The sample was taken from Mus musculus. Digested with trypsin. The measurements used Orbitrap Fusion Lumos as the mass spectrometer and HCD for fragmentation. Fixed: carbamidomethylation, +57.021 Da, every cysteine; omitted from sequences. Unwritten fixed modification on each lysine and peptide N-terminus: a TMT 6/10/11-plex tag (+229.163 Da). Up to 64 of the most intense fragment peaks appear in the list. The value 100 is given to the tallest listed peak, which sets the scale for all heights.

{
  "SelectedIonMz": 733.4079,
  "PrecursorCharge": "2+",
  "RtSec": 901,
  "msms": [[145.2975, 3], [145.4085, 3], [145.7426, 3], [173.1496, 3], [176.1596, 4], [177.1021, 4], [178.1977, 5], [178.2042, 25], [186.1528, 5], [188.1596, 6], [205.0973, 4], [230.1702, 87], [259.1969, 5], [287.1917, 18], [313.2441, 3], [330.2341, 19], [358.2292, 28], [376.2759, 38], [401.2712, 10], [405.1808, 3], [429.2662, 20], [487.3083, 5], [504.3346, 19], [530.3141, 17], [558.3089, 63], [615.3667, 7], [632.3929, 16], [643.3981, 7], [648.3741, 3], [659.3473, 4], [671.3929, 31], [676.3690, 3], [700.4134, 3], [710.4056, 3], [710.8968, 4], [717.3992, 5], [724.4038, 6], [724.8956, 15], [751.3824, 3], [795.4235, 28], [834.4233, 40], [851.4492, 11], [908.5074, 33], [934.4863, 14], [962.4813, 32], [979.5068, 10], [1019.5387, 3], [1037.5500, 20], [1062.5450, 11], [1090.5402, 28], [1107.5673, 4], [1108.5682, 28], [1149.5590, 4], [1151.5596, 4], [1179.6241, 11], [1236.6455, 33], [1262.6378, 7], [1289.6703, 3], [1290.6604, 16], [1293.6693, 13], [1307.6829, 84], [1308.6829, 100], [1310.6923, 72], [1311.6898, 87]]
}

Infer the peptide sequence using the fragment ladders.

Taking the precursor at m/z 733.4079 with its charge of 2+, we get a neutral mass of 1464.801 Da.

y series | from C-terminus | start H2O + H+ (19.018):
y1 376.2759: +357.2581 = K(+229.16)
y2 504.3346: +128.0587 = Q
y3 632.3929: +128.0583 = Q
y4 795.4235: +163.0306 = M(+31.99)
y5 908.5074: +113.0839 = L/I
y6 1037.5500: +129.0426 = E
y8 1179.6241: +142.0741 = a gap consistent with A + A
Whole peptide (MH+) minus the last y ion: 286.18 = G with the terminal +229.16

b ladder as read from the N-terminus, with a proton (1.007) as the base:
b1 287.1917: +286.1844 = G with the terminal +229.16
b2 358.2292: +71.0375 = A
b3 429.2662: +71.0370 = A
b4 558.3089: +129.0427 = E
b5 671.3929: +113.0840 = L/I
b6 834.4233: +163.0304 = M(+31.99)
b7 962.4813: +128.0580 = Q
b8 1090.5402: +128.0589 = Q
Step from the last b ion to MH+ less water: 357.26 = K(+229.16)

The peptide that matches is GAAELM[Dioxidation]QQK, with a calculated mass of 1464.801 Da. Caveat: nothing in these steps tells L from I.

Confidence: 0.90
Labelled peaks: y1 at 376.2759 | y2 at 504.3346 | y3 at 632.3929 | y4 at 795.4235 | y5 at 908.5074 | y6 at 1037.5500 | y8 at 1179.6241 | b1 at 287.1917 | b2 at 358.2292 | b3 at 429.2662 | b4 at 558.3089 | b5 at 671.3929 | b6 at 834.4233 | b7 at 962.4813 | b8 at 1090.5402 | y2-NH3 at 487.3083 | y3-NH3 at 615.3667 | y6-H2O at 1019.5387 | a1 at 259.1969 | a2 at 330.2341 | a3 at 401.2712 | a4 at 530.3141 | a5 at 643.3981 | a7 at 934.4863 | a8 at 1062.5450 | prec-H2O 2+ at 724.4038 | prec-NH3 2+ at 724.8956 | internal LM[Dioxidation]Q at 405.1808 | whole tag at 230.1702